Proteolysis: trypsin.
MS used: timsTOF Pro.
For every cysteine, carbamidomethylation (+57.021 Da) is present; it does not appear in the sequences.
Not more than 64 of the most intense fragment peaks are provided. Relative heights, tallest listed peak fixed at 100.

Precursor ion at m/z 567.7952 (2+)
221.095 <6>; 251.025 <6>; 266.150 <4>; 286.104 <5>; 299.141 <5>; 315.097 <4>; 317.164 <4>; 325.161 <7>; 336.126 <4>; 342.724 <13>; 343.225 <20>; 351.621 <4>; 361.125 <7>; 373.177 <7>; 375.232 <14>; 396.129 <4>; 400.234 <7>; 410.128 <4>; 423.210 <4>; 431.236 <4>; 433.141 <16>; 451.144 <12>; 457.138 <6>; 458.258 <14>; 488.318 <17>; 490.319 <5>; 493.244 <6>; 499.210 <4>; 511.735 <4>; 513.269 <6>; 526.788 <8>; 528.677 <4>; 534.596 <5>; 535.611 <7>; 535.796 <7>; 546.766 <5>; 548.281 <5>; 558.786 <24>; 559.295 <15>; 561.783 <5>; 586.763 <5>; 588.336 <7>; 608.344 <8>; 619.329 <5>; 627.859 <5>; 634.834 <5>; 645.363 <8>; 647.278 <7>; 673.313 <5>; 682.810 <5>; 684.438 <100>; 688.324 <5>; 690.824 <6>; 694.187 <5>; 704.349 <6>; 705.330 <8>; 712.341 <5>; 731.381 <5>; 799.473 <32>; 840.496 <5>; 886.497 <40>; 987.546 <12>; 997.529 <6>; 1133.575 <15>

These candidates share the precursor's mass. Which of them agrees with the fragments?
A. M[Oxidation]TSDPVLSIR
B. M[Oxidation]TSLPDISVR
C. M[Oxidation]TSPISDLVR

Selected: A, M[Oxidation]TSDPVLSIR. The b and y ions that match come to 11 for A, 5 for B and 5 for C.

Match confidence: very strong, 99%
Peak labels: 375.232 [y3], 488.318 [y4], 684.438 [y6], 342.724 [y6++], 799.473 [y7], 400.234 [y7++], 886.497 [y8], 987.546 [y9], 336.126 [b3], 451.144 [b4], 647.278 [b6], 433.141 [b4-H2O], 221.095 [a2], 535.796 [p-CH4SO++], 558.786 [p-H2O++]